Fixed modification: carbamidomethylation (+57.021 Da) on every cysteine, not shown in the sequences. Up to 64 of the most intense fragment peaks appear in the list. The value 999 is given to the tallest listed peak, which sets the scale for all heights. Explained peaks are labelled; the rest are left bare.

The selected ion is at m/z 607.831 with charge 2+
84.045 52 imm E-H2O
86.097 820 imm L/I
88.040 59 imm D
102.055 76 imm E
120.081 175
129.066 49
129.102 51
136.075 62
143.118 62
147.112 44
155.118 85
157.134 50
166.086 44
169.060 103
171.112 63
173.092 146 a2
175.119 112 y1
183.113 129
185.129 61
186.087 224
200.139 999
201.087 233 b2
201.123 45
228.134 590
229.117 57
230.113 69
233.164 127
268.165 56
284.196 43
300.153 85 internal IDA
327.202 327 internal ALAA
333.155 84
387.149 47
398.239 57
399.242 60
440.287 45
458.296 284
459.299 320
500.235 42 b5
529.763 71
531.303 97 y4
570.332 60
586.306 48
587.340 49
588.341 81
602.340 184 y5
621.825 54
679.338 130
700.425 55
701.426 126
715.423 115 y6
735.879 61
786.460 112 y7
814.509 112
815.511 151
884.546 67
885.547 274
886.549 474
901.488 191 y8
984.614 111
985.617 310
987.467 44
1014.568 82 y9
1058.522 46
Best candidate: AEIDALAAWVR
How sure: 0.99
Next best: none
Calculated monoisotopic mass: 1213.6455 Da
Matched intensity: 30%
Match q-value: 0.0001
Order taken from the database: A1-E2, A8-V10

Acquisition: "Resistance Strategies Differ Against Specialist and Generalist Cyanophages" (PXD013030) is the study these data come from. Sample conditions: organism: Synechococcus; treatment: uninfected. Enzymatic digestion was performed using trypsin. Tandem mass spectra were obtained on Q Exactive by means of HCD fragmentation.